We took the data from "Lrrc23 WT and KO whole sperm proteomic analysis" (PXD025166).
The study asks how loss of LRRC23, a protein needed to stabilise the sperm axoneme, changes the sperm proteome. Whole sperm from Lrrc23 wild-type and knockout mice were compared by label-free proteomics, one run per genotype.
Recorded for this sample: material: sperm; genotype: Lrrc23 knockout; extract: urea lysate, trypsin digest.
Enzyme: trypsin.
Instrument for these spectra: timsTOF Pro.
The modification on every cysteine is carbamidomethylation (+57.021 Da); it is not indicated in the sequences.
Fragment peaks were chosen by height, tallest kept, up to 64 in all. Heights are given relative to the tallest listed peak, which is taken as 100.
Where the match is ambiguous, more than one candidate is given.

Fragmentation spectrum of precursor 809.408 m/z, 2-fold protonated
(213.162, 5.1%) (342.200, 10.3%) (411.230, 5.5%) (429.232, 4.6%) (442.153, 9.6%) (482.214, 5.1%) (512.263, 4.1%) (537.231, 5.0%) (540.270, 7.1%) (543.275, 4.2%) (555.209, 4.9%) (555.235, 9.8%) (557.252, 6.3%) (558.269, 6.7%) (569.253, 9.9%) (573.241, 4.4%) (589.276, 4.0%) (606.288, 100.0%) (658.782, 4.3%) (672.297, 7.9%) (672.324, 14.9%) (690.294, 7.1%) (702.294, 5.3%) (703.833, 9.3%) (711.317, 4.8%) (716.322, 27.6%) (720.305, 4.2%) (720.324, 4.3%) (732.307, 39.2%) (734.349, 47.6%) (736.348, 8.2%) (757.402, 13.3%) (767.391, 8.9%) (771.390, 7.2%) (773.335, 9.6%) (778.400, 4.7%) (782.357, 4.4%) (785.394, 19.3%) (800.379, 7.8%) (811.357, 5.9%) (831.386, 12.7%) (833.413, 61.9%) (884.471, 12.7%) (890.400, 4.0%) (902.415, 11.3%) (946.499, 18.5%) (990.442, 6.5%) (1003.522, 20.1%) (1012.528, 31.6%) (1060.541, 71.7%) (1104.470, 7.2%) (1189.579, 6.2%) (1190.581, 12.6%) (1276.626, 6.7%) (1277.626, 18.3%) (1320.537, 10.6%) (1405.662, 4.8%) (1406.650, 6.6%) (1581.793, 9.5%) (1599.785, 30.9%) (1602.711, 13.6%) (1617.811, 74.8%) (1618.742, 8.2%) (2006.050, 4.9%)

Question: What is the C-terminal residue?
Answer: K, that is, lysine.

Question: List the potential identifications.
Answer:
* LVESEGGLVQPGSSMK: near certain, 99%

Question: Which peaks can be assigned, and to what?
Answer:
b2+	213.16
b3+	342.20
b4-H2O+	411.23
b4+	429.23
b5-H2O+	540.27
b5+	558.27
y6+	606.29
b7+	672.32
y7+	734.35
a8+	757.40
b8-H2O+	767.39
b8+	785.39
y8+	833.41
b9+	884.47
y9+	946.50
y10+	1003.52
b10+	1012.53
y11+	1060.54
y12+	1189.58
y13+	1276.63
y14+	1405.66
p+	1617.81